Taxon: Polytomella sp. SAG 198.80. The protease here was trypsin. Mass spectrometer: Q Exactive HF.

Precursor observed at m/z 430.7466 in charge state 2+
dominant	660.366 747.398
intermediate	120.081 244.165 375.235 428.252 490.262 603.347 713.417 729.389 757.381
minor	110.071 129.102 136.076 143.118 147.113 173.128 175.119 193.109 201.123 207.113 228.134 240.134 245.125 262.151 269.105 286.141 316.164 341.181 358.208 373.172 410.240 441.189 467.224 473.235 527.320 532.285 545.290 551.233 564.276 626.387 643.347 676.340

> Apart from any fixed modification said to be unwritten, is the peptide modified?
Modifications to report: none.

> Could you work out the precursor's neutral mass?
Result 859.479 Da; calc: (m/z − 1.00728) × 2.

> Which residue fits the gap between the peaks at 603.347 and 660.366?
Difference 57.019, in line with glycine (G) (residue mass 57.021).

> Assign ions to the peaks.
173.13  a2+
175.12  y1+
201.12  b2+
240.13  b3-H2O+
245.13  y2-NH3+
262.15  y2+
286.14  GID internal
358.21  y3-NH3+
373.17  SGID internal
375.24  y3+
473.24  y4-NH3+
490.26  y4+
603.35  y5+
643.35  y6-NH3+
660.37  y6+
729.39  y7-H2O+
747.40  y7+

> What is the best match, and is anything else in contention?
- LSGIDLSR - 99%